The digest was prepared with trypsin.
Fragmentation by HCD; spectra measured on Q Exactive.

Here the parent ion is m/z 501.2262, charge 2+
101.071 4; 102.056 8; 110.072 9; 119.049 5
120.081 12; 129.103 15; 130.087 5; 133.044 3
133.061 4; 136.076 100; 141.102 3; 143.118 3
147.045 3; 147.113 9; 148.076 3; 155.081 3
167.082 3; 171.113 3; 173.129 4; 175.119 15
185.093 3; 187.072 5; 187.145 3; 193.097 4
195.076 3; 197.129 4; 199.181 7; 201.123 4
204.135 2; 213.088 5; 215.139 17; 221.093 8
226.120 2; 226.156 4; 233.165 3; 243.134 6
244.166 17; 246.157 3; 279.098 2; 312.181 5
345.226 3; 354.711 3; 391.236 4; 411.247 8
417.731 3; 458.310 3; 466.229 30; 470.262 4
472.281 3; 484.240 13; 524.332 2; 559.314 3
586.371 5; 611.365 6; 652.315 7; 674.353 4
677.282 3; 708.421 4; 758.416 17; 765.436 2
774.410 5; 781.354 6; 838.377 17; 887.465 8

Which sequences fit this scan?
1) YGETC(+57.02)FPK [confident]

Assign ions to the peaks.
102.056  imm. E
120.081  imm. F
129.103  y1-H2O
130.087  y1-NH3
133.044  imm. C(cam)
136.076  imm. Y
147.113  y1
193.097  a2
221.093  b2
226.156  y2-H2O
244.166  y2
391.236  y3
652.315  y5
781.354  y6
838.377  y7

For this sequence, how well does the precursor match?
Calculated m/z: 501.2235; error: +5.4 ppm.

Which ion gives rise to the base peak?
m/z 136.076 is assigned as imm. Y, that is, the immonium ion of tyrosine.

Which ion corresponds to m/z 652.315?
The peak at m/z 652.315 comes from y5, that is, the last 5 residues (TCFPK), charge 1+.